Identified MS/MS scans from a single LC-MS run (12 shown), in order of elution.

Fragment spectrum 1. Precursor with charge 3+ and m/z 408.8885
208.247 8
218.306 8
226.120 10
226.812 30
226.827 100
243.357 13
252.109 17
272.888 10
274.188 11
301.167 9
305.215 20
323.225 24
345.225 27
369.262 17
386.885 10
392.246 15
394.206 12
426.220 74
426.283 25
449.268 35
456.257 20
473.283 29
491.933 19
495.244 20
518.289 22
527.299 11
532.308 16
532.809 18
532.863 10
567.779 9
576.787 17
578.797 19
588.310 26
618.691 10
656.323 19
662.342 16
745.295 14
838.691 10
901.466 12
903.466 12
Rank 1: [TMTpro]-SGSTDQAVR
Probability: 99%
Precursor error: +0.5 ppm; Matched intensity: 26%; Measured neutral mass: 1223.644 Da
What each peak is:
274.19: y2
345.23: y3
473.28: y4
588.31: y5
392.25: b1
449.27: b2
456.26: y4-NH3
518.29: b3-H2O
305.22: tag ion

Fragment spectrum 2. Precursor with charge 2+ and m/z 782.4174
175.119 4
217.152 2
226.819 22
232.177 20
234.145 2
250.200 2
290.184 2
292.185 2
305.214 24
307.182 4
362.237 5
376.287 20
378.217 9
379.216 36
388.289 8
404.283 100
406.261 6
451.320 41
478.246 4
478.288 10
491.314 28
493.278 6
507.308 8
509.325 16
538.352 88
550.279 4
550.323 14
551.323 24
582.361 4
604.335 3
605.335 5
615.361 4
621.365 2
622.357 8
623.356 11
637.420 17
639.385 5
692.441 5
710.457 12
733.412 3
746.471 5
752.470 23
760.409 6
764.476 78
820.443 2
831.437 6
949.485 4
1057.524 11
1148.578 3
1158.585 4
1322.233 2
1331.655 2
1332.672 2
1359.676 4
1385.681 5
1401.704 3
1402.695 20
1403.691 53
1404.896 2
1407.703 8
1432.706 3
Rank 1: [TMTpro]-TTPESEQALQR
Probability: 90%
Precursor error: -1.4 ppm; Matched intensity: 10%; Measured neutral mass: 1562.820 Da
What each peak is:
175.12: y1
615.36: y5
831.44: y7
1057.52: y9
1158.59: y10
406.26: b1
507.31: b2
733.41: b4
820.44: b5
949.49: b6
1148.58: b8
305.21: tag ion

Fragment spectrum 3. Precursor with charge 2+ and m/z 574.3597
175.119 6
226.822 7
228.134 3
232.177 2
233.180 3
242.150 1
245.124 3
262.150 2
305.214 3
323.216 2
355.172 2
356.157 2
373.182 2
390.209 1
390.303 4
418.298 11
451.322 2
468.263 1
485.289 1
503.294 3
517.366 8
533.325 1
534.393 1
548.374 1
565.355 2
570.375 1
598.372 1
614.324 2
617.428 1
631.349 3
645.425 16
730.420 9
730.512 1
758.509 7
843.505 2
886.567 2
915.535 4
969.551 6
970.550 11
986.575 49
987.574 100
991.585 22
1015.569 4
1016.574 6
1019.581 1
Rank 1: [TMTpro]-IVQIQSR
Probability: 99%
Precursor error: +0.3 ppm; Matched intensity: 27%; Measured neutral mass: 1146.705 Da
What each peak is:
175.12: y1
262.15: y2
390.21: y3
503.29: y4
631.35: y5
730.42: y6
418.30: b1
517.37: b2
645.43: b3
758.51: b4
886.57: b5
245.12: y2-NH3
373.18: y3-NH3
614.32: y5-NH3
390.30: a1
617.43: a3
730.51: a4
565.36: parent-H2O(2+)
305.21: tag ion

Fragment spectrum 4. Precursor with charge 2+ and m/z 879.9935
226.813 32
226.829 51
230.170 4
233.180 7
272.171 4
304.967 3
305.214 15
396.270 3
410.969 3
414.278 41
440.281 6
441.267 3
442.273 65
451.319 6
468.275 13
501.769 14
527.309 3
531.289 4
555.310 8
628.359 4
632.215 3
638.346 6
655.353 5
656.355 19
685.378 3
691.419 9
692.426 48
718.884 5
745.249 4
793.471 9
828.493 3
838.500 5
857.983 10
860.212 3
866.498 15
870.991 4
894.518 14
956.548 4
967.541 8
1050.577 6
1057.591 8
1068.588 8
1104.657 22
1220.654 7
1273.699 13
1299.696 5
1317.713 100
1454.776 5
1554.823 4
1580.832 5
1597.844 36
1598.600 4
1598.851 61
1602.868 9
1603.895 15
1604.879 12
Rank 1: [TMTpro]-HPYTQALLSATPR
Probability: 99%
Precursor error: -1.4 ppm; Matched intensity: 35%; Measured neutral mass: 1757.972 Da
What each peak is:
272.17: y2
531.29: y5
828.49: y8
956.55: y9
1057.59: y10
1220.65: y11
1317.71: y12
442.27: b1
501.77: b6(2+)
1299.70: y12-H2O
685.38: b10-NH3(2+)
414.28: a1
870.99: parent-H2O(2+)
305.21: tag ion

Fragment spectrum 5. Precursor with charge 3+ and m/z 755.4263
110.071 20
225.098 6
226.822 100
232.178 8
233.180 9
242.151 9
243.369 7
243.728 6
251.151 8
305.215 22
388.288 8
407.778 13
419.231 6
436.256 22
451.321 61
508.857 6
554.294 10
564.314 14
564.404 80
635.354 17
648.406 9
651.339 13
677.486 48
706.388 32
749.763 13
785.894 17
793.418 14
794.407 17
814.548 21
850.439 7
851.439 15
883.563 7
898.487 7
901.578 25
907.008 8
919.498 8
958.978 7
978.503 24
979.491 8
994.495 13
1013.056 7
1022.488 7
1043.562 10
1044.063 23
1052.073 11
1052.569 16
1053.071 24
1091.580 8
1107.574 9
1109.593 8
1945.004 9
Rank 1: [TMTpro]-M[Oxidation]QAASGQLQQSHLLK[TMTpro]
Probability: 98%
Precursor error: -1.5 ppm; Matched intensity: 47%; Measured neutral mass: 2263.257 Da
What each peak is:
451.32: y1
564.40: y2
677.49: y3
814.55: y4
407.78: y4(2+)
901.58: y5
907.01: y14(2+)
651.34: b3
994.50: b7
1107.57: b8
794.41: b12(2+)
883.56: y5-H2O
785.89: b12-NH3(2+)
898.49: b14-H2O(2+)
749.76: parent-NH3(3+)
225.10: SH internal
242.15: QL internal
251.15: HL internal
110.07: immonium H
305.22: tag ion

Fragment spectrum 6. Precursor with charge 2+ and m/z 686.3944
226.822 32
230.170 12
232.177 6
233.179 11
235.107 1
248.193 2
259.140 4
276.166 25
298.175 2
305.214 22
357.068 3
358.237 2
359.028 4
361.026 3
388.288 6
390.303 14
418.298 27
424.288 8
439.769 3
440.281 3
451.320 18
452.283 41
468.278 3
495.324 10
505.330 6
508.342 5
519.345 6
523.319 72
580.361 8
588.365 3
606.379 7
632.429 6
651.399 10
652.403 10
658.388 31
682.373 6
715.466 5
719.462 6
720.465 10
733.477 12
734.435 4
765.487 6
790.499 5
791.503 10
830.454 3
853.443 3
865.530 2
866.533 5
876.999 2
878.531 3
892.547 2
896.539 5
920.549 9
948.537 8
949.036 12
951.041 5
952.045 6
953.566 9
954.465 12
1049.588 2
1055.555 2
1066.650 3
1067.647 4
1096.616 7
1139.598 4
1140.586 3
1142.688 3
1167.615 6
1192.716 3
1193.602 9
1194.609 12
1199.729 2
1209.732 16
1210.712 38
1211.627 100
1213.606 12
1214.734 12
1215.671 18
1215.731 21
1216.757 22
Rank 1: [TMTpro]-LTLTYAETR
Probability: 90%
Precursor error: +0.9 ppm; Matched intensity: 16%; Measured neutral mass: 1370.774 Da
What each peak is:
276.17: y2
853.44: y7
418.30: b1
519.35: b2
632.43: b3
733.48: b4
896.54: b5
1096.62: b7
259.14: y2-NH3
715.47: b4-H2O
878.53: b5-H2O
390.30: a1
305.21: tag ion
Probable second peptide in the scan: [TMTpro]-LSTLAEK[TMTpro] (2+), giving y1 451.32, b2 505.33, y2 580.36, b3 606.38, y3 651.40, b4 719.46, b5 790.50, y5 865.53

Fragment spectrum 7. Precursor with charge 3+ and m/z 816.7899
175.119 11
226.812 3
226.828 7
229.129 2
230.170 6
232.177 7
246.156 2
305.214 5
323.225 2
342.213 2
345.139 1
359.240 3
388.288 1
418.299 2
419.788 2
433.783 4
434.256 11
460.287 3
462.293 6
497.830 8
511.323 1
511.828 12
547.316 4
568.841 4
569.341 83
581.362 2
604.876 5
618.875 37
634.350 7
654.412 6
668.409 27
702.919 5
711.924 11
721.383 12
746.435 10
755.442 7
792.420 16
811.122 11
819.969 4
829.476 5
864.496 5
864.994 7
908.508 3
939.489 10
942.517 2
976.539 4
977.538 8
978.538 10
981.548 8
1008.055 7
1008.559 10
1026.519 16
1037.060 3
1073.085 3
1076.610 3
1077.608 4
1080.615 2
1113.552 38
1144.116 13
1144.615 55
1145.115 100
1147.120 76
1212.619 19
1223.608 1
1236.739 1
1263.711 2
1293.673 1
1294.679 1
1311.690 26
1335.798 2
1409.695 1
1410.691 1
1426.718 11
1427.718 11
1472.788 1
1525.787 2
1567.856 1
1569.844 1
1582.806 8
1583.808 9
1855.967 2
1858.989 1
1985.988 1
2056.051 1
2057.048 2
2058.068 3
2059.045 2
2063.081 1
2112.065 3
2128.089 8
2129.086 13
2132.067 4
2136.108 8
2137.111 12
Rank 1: [TMTpro]-EK[TMTpro]GVDVVSSFASSSTLAR
Probability: 99%
Precursor error: -1.6 ppm; Matched intensity: 54%; Measured neutral mass: 2447.348 Da
What each peak is:
175.12: y1
246.16: y2
359.24: y3
460.29: y4
547.32: y5
634.35: y6
721.38: y7
792.42: y8
939.49: y9
1026.52: y10
1113.55: y11
1212.62: y12
1311.69: y13
1426.72: y14
1525.79: y15
1582.81: y16
1008.06: y17(2+)
434.26: b1
433.78: b2(2+)
462.29: b3(2+)
511.83: b4(2+)
569.34: b5(2+)
1236.74: b6
618.88: b6(2+)
668.41: b7(2+)
711.92: b8(2+)
755.44: b9(2+)
864.50: b11(2+)
229.13: y2-NH3
342.21: y3-NH3
1293.67: y13-H2O
1409.70: y14-NH3
702.92: b8-H2O(2+)
746.44: b9-H2O(2+)
819.97: b10-H2O(2+)
942.52: b13-H2O(2+)
1037.06: b15-NH3(2+)
811.12: parent-NH3(3+)
305.21: tag ion
864.99: b11(2+)+i
1008.56: y17(2+)+i
1294.68: y13-H2O+i
1410.69: y14-NH3+i
1427.72: y14+i
1583.81: y16+i

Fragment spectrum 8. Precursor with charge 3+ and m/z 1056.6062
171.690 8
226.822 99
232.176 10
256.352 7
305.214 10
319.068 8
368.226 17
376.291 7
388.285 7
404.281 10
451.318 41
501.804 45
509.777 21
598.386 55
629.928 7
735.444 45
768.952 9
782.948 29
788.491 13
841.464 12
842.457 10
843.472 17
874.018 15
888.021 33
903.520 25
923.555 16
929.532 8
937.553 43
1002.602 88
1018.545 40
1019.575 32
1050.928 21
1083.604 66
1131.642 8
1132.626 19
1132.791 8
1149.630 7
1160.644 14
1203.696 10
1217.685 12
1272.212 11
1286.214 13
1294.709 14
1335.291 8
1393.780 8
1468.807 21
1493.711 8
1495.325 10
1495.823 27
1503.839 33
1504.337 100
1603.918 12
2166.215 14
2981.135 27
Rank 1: [TMTpro]-VLRDDDNK[TMTpro]PLVYEPGLHFK[TMTpro]
Probability: 99%
Precursor error: +0.2 ppm; Matched intensity: 54%; Measured neutral mass: 3166.797 Da
What each peak is:
451.32: y1
598.39: y2
735.44: y3
368.23: y3(2+)
1002.60: y6
501.80: y6(2+)
1131.64: y7
1294.71: y8
1393.78: y9
1603.92: y11
404.28: b1
788.49: b4
903.52: b5
1018.55: b6
509.78: b6(2+)
782.95: b8(2+)
888.02: b10(2+)
937.55: b11(2+)
2166.22: b13
1083.60: b13(2+)
1160.64: b15(2+)
376.29: a1
1050.93: parent-NH3(3+)
305.21: tag ion

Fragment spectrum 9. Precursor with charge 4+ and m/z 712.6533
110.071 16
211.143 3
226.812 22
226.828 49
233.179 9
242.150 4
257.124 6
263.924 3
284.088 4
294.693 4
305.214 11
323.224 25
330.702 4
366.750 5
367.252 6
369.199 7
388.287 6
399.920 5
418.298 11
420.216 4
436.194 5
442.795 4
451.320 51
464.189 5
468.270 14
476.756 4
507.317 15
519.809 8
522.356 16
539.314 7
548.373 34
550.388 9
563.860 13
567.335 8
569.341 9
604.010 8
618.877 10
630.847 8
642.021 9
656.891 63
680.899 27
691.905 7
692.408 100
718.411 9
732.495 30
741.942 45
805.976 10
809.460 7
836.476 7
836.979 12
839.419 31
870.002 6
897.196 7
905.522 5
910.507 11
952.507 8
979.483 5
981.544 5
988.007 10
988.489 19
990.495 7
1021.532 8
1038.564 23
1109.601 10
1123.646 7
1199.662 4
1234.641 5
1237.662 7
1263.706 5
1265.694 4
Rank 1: [TMTpro]-K[TMTpro]FEIADAVQQAGATELVVHGR
Probability: 99%
Precursor error: -2.1 ppm; Matched intensity: 42%; Measured neutral mass: 2846.584 Da
What each peak is:
369.20: y3
468.27: y4
567.34: y5
809.46: y7
910.51: y8
981.54: y9
1038.56: y10
1109.60: y11
1237.66: y12
442.80: b2(2+)
507.32: b3(2+)
563.86: b4(2+)
656.89: b6(2+)
692.41: b7(2+)
741.94: b8(2+)
805.98: b9(2+)
870.00: b10(2+)
905.52: b11(2+)
1021.53: y10-NH3
257.12: QAG internal
110.07: immonium H
305.21: tag ion

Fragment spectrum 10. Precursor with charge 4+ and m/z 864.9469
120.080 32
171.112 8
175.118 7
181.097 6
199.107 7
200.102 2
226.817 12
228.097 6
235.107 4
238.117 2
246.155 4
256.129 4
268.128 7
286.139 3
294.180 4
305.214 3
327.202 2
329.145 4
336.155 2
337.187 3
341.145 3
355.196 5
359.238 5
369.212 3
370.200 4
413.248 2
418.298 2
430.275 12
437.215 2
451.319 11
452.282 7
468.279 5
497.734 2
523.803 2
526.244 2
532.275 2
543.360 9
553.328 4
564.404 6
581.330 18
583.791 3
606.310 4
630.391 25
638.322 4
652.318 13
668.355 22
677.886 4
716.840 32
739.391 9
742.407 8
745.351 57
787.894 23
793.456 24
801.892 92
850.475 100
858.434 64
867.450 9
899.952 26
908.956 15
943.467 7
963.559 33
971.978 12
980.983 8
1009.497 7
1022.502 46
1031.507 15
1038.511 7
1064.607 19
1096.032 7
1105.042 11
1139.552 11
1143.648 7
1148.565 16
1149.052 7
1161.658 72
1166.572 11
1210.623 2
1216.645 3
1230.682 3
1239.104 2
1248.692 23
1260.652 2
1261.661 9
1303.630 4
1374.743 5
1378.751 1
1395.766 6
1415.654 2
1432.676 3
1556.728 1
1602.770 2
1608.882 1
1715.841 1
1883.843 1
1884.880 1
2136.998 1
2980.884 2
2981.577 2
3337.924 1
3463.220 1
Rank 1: [TMTpro]-FTDAQGNQHEGIITSGTFSPTLGYSIALAR
Probability: 99%
Precursor error: -1.8 ppm; Matched intensity: 85%; Measured neutral mass: 3455.758 Da
What each peak is:
175.12: y1
246.16: y2
359.24: y3
430.28: y4
543.36: y5
630.39: y6
793.46: y7
850.48: y8
963.56: y9
1064.61: y10
1161.66: y11
581.33: y11(2+)
1248.69: y12
1395.77: y13
452.28: b1
553.33: b2
668.36: b3
739.39: b4
867.45: b5
1038.51: b7
1166.57: b8
1303.63: b9
652.32: b9(2+)
1432.68: b10
716.84: b10(2+)
745.35: b11(2+)
1602.77: b12
801.89: b12(2+)
858.43: b13(2+)
908.96: b14(2+)
980.98: b16(2+)
1031.51: b17(2+)
1105.04: b18(2+)
1148.57: b19(2+)
413.25: y4-NH3
523.80: y10-H2O(2+)
1143.65: y11-H2O
1230.68: y12-H2O
1415.65: b10-NH3
899.95: b14-H2O(2+)
943.47: b15-H2O(2+)
971.98: b16-H2O(2+)
1022.50: b17-H2O(2+)
1096.03: b18-H2O(2+)
1139.55: b19-H2O(2+)
1239.10: b21-NH3(2+)
171.11: GI internal
181.10: PT-H2O internal
199.11: PT internal
200.10: AQ internal
235.11: FS internal
268.13: SPT-H2O internal
286.14: SPT internal
336.16: TFS internal
369.21: PTLG internal
437.22: HEGI internal
532.28: PTLGY internal
120.08: immonium F
305.21: tag ion

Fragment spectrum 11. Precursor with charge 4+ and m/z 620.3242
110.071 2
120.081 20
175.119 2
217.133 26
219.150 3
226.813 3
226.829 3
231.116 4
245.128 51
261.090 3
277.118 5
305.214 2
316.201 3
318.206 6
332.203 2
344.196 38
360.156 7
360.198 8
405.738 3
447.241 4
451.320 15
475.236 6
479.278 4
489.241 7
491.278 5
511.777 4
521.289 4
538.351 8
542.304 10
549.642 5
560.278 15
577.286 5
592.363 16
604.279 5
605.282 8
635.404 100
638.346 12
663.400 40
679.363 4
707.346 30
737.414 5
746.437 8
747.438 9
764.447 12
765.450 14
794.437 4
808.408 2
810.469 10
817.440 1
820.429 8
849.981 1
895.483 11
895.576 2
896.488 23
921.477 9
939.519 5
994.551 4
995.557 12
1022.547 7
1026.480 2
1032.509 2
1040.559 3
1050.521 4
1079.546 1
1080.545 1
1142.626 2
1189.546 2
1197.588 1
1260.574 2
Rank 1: [TMTpro]-DAFVGPTLIAYSMEHPGAAAR
Probability: 90%
Precursor error: -0.8 ppm; Matched intensity: 11%; Measured neutral mass: 2477.268 Da
What each peak is:
175.12: y1
542.30: y6
679.36: y7
808.41: y8
1026.48: y10
1189.55: y11
1260.57: y12
491.28: b2
638.35: b3
737.41: b4
794.44: b5
110.07: immonium H
120.08: immonium F
305.21: tag ion
Probable second peptide in the scan: [TMTpro]-SSLAFETLFAEGQR (3+), giving y3 360.20, b2 479.28, y4 489.24, y5 560.28, b3 592.36, b4 663.40, y6 707.35, b5 810.47, y7 820.43, y8 921.48, b7 1040.56, y9 1050.52, y10 1197.59

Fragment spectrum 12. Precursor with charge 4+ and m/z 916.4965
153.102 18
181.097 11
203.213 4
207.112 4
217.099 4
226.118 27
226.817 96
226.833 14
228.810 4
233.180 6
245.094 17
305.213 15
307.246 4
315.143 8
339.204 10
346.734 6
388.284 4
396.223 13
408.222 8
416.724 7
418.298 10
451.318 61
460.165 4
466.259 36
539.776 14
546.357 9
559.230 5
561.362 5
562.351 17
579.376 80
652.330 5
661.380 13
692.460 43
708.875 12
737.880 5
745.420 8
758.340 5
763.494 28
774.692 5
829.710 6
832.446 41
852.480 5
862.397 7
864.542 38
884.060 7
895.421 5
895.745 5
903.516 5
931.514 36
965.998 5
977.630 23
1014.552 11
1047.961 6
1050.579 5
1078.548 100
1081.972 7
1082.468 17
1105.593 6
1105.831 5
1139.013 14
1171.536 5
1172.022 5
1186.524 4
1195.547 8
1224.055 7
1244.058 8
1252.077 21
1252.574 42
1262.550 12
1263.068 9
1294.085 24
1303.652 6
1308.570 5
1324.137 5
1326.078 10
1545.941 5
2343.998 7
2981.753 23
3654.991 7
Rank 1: [TMTpro]-LQDGNVM[Oxidation]PQLGLGVWQASNEEVITAIQK[TMTpro]
Probability: 90%
Precursor error: -1.8 ppm; Matched intensity: 52%; Measured neutral mass: 3661.957 Da
What each peak is:
451.32: y1
579.38: y2
692.46: y3
346.73: y3(2+)
763.49: y4
864.54: y5
977.63: y6
418.30: b1
546.36: b2
661.38: b3
832.45: b5
931.51: b6
1078.55: b7
1303.65: b9
561.36: y2-H2O
562.35: y2-NH3
1014.55: b7-CH4SO
903.52: a6
217.10: M[Oxidation]P-CO internal
226.12: PQ internal
245.09: M[Oxidation]P internal
315.14: WQ internal
339.20: PQL internal
396.22: PQLG internal
460.17: SNEE internal
305.21: tag ion

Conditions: The peptides come from proteins digested with trypsin. Tandem mass spectra were obtained on Orbitrap Fusion Lumos.